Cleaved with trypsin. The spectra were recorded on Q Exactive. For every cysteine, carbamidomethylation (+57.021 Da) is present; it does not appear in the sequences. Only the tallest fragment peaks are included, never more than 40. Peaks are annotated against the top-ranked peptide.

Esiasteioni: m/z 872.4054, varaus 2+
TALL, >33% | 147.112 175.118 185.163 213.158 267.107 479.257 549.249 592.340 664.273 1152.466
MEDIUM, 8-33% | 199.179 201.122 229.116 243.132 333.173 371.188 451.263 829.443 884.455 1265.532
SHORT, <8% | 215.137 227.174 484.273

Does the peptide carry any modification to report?
Yes, it bears deamidation on N12.

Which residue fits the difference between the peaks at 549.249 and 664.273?
Taking the difference yields 115.024, in agreement with aspartate (D), residue mass 115.027.

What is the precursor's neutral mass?
Neutral mass = 2 × (m/z − 1.00728) = 1742.796 Da.

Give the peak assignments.
147.112  y1 +K
333.173  y3 +AD
549.249  y5 +TN[Deamidated]
664.273  y6 +D
1152.466  y10
213.158  b2 +VI
479.257  b4 +EH
592.340  b5 +I
185.163  a2
451.263  a4
201.122  int. DL-CO
215.137  int. IE-CO
229.116  int. DL
243.132  int. IE
267.107  int. EH

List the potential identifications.
* VIEHIMEDLDTN[Deamidated]ADK | 0.98

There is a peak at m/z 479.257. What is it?
m/z 479.257 = b4; the first 4 residues (VIEH), charge 1+.